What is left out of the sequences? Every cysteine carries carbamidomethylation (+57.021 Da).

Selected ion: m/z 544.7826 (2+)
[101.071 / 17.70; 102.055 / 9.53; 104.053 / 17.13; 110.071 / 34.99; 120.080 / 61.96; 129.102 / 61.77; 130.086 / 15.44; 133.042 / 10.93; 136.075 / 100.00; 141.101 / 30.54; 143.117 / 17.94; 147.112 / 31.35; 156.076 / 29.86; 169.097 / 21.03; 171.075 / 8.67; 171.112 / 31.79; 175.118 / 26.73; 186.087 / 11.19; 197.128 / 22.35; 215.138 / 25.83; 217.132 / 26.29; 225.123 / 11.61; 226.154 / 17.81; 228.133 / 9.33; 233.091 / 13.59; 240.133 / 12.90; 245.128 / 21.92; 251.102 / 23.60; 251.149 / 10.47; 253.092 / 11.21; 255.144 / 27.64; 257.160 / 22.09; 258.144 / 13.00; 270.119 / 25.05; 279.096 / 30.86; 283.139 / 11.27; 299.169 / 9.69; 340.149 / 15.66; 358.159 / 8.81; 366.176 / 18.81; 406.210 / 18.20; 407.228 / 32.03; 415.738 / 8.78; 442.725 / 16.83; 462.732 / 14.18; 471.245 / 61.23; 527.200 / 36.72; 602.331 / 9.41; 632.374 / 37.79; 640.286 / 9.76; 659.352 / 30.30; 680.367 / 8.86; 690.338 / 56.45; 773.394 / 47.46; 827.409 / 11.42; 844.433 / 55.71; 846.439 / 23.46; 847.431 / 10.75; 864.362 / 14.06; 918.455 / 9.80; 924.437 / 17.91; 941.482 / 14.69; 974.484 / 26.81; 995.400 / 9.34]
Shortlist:
  FPANGPVMQK 0.99
Modified residues: none | Mass error: +2.0 ppm | Intensity explained: 38% | Backbone bonds with an ion: 7 of 9 | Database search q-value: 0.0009 | Termini: one end was not made by the enzyme | Stretches of unproven order: P6-V7, M8-Q9
Ions assigned:
m/z 101.071: Imm-Q
m/z 104.053: Imm-M
m/z 120.080: Imm-F
m/z 129.102: y1-H2O
m/z 130.086: y1-NH3
m/z 147.112: y1
m/z 217.132: a2
m/z 245.128: b2
m/z 257.160: y2-H2O
m/z 258.144: y2-NH3
m/z 283.139: internal-PAN
m/z 406.210: y3
m/z 462.732: y9-NH3^2+
m/z 471.245: y9^2+
m/z 602.331: y5
m/z 659.352: y6
m/z 773.394: y7
m/z 827.409: y8-NH3
m/z 844.433: y8
m/z 924.437: b9-H2O
m/z 941.482: y9

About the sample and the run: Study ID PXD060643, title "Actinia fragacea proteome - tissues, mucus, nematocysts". The origin of the sample is Actinia fragacea. Proteolytic enzyme: trypsin. The mass spectrometer was Q Exactive HF.